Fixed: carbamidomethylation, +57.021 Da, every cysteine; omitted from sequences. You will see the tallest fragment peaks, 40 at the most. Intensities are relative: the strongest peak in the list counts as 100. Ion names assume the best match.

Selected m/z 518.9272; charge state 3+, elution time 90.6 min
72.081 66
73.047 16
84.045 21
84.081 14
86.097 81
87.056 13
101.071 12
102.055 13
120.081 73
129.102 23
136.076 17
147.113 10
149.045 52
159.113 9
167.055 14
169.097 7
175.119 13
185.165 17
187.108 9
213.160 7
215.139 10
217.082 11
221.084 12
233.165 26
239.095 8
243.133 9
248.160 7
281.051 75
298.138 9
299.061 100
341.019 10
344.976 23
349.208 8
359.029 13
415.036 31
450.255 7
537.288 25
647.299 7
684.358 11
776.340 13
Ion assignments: y1 +K 147.113; y2 +T 248.160; y3 +T 349.208; y4 +T 450.255; y5 +S 537.288; y6 +F 684.358; b2 +VS 187.108; y1-18 129.102; b2-18 169.097; b3-18 298.138; a2 159.113; immonium V 72.081; immonium E-18 84.045; immonium K-17 84.081; immonium L/I 86.097; immonium N 87.056; immonium Q 101.071; immonium E 102.055; immonium F 120.081
Candidates, best first:
#1 VSELEANQFSTTTK - 0.99
Modifications: none; Bond coverage: 7 of 13; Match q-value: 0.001; Observed mass: 1553.760 Da; Stretches of unproven order: V1-S2, E3-Q8

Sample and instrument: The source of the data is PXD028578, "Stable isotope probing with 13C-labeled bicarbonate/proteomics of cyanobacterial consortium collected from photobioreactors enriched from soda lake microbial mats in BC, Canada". Organism(s): Phormidium sp. OSCR. The sample: material: cell pellet; treatment: 13C-bicarbonate (2% 13C); setting: stirred photobioreactor, 16:8 h light:dark. Digestion: trypsin. Instrument: Q Exactive, HCD.